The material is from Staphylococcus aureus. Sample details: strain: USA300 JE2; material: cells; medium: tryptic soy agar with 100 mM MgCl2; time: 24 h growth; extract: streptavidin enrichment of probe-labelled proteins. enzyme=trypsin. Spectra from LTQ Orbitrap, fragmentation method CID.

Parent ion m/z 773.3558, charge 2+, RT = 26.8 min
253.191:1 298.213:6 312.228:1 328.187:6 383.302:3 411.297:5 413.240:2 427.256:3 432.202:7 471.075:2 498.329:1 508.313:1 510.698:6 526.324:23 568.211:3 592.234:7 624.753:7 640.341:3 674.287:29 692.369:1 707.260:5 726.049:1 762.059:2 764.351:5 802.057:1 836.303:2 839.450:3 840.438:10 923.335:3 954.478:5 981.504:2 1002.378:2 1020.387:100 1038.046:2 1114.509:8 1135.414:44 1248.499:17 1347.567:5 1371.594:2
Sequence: VVVLDPSEDC(+57.02)PC(+57.02)R
Match probability: 0.99
Next best: none
Monoisotopic mass: 1544.6963 Da
Precursor error: +0.5 ppm
Share of listed intensity explained: 92%
Cleavages seen: 10 of 12
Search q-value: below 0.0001
Source protein: N5-carboxyaminoimidazole ribonucleotide synthase (purK, Q99V32)
Taxon: Staphylococcus aureus
Neutral mass: 1544.697 Da
Residues whose order the peaks leave open: P11-C12
Ion assignments:
253.191 1 ?
298.213 6 b3
312.228 1 internal VVL
328.187 6 internal VLD
383.302 3 a4
411.297 5 b4
413.240 2 ?
427.256 3 internal VVLD
432.202 7 y3
471.075 2 ?
498.329 1 a5
508.313 1 b5-H2O
510.698 6 y8²⁺
526.324 23 b5
568.211 3 y9²⁺
592.234 7 y4
624.753 7 y10²⁺
640.341 3 ?
674.287 29 y11²⁺
692.369 1 ?
707.260 5 y5
726.049 1 ?
762.059 2 ?
764.351 5 precursor-H2O²⁺
802.057 1 ?
836.303 2 y6
839.450 3 b8
840.438 10 ?
923.335 3 y7
954.478 5 b9
981.504 2 ?
1002.378 2 y8-H2O
1020.387 100 y8
1038.046 2 ?
1114.509 8 b10
1135.414 44 y9
1248.499 17 y10
1347.567 5 y11
1371.594 2 b12